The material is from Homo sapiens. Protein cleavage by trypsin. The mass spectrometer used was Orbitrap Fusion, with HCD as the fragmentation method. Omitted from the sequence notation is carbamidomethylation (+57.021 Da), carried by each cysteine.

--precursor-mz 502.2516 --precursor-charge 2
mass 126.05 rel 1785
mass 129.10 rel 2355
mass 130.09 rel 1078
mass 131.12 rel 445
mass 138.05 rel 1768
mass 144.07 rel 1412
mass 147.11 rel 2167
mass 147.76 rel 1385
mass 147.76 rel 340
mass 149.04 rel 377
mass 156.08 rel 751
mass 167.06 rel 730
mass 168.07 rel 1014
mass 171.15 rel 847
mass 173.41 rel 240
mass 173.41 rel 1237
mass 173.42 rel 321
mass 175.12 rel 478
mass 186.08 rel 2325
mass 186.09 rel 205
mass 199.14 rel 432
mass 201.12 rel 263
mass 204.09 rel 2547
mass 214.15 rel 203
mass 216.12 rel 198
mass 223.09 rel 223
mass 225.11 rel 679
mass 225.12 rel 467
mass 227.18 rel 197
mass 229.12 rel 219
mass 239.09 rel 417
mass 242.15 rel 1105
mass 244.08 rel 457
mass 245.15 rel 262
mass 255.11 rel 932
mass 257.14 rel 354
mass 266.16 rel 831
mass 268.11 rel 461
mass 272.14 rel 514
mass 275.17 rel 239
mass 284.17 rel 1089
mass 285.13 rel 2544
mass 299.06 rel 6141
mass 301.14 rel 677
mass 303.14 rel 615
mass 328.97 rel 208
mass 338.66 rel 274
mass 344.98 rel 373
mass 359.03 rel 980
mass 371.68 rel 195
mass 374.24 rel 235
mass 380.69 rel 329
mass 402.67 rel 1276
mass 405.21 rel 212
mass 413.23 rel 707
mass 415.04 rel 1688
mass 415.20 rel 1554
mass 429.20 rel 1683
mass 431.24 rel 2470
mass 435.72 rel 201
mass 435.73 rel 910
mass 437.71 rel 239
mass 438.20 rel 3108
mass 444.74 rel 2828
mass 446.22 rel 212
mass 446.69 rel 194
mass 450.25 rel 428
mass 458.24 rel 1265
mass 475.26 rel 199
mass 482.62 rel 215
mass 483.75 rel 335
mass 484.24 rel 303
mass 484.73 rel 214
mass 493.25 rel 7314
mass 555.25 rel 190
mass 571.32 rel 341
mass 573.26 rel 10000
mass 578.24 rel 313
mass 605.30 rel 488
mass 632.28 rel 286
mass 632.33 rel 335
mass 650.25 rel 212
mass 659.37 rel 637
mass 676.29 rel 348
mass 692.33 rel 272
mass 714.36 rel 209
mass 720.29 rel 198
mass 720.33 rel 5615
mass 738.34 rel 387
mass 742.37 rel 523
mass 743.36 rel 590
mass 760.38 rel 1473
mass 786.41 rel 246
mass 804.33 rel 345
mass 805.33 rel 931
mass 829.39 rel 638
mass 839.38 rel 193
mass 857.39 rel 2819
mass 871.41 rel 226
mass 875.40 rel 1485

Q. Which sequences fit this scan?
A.
1. DRVSDFHK (0.99)

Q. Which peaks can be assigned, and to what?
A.
y1-H2O+	129.10
y1-NH3+	130.09
y1+	147.11
b2-NH3+	255.11
int(FH-CO)	257.14
y2-H2O+	266.16
b2+	272.14
y2+	284.17
int(FH)	285.13
y3-H2O+	413.23
b7++	429.20
y3+	431.24
y7-H2O++	435.73
y7++	444.74
b4+	458.24
p-H2O++	493.25
b5-H2O+	555.25
b5+	573.26
a6+	692.33
y6-H2O+	714.36
b6+	720.33
a7+	829.39
b7-H2O+	839.38
b7+	857.39

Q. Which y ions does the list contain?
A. y1, y2, y3 and y7.

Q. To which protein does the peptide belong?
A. Protein GOLM2 (GOLM2, Q6P4E1), residues 347 to 354.

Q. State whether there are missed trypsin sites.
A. After R2; 1 in total.